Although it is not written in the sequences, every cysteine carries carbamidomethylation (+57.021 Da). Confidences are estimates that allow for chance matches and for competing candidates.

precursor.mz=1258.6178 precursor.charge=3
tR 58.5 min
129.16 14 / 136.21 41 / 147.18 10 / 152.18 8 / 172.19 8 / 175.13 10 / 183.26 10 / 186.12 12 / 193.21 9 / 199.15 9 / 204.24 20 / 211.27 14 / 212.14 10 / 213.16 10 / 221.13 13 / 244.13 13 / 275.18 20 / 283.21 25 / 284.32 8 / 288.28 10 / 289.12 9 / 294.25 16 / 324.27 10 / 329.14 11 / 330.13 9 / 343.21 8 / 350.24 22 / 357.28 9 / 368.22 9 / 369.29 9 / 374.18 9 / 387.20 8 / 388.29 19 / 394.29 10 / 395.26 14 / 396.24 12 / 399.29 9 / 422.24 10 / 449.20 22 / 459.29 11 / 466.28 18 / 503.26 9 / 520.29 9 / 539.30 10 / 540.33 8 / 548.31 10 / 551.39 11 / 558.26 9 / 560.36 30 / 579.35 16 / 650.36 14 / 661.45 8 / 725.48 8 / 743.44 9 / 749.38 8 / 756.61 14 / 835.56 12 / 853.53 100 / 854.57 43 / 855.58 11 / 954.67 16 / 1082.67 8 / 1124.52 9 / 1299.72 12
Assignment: GYEVVLTSGPDKDDLACVNEIAQGCQTPPVTALAGK
Estimated confidence: 0.90
Mods: only the fixed ones; Calculated mass: 3772.8288 Da; Bonds covered: 16 of 35; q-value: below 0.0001; Neutral mass: 3772.832 Da; Order taken from the database: G1-Y2, T7-Q23, G24-C25, P29-V30
Interpreted peaks: 147.18 -> y1 | 204.24 -> y2 | 275.18 -> y3 | 388.29 -> y4 | 459.29 -> y5 | 560.36 -> y6 | 756.61 -> y8 | 853.53 -> y9 | 954.67 -> y10 | 1082.67 -> y11 | 1299.72 -> y13 | 650.36 -> y13(2+) | 221.13 -> b2 | 350.24 -> b3 | 449.20 -> b4 | 548.31 -> b5 | 661.45 -> b6 | 129.16 -> y1-18 | 186.12 -> y2-18 | 835.56 -> y9-18 | 193.21 -> a2 | 520.29 -> a5 | 136.21 -> Imm-Y | 854.57 -> y9 13C

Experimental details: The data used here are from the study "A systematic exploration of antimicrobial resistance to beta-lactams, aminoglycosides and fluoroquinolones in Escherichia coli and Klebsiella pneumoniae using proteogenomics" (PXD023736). Species: Escherichia coli. Recorded for this sample: material: cell pellet; medium: Mueller-Hinton II broth; time: overnight culture. Proteins were digested with trypsin. Acquisition: HCD on Orbitrap Fusion Lumos. Fragments were measured at unit resolution, so match them within 0.5 m/z.